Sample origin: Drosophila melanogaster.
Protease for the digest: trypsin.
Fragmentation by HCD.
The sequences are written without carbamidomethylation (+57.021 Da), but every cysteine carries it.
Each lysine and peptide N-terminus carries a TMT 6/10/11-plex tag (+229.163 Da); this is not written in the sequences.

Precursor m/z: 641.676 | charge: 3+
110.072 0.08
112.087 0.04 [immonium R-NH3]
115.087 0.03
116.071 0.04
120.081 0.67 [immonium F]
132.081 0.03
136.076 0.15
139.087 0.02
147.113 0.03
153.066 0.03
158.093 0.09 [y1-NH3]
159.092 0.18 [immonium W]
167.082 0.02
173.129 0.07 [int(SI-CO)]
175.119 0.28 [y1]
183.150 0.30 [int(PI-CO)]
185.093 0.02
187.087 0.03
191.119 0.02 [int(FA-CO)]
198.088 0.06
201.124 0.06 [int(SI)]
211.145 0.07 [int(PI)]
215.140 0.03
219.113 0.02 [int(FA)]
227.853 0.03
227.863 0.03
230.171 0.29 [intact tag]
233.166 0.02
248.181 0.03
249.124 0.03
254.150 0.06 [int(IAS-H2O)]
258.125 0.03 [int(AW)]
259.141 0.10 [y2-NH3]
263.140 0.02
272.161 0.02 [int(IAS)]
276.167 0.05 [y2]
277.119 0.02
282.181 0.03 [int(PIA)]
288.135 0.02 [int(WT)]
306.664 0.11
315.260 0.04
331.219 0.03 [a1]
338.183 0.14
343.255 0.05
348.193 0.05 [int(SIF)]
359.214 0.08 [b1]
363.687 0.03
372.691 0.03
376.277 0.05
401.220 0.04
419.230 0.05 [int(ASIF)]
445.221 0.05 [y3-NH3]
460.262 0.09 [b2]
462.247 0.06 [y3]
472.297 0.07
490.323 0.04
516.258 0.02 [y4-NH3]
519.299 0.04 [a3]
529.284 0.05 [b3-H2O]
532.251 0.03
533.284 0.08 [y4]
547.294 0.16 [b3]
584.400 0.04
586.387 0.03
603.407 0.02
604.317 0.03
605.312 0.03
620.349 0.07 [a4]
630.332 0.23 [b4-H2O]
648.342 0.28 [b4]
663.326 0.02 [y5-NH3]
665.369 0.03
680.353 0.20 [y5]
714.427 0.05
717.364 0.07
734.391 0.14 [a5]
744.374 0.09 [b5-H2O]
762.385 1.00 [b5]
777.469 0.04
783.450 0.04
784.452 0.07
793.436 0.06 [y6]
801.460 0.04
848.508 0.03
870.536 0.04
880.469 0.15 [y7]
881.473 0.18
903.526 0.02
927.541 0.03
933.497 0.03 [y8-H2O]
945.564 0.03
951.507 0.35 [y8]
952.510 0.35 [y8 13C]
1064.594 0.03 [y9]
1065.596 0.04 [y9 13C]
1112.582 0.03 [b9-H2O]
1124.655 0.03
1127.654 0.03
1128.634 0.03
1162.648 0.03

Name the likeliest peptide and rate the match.
ETSTNPIASIFAWTR 0.99

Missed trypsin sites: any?
No missed sites.

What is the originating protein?
Isocitrate dehydrogenase [NADP] (Idh, B7Z0E0), residues 385 to 399 (other genes whose proteins hold it: 1).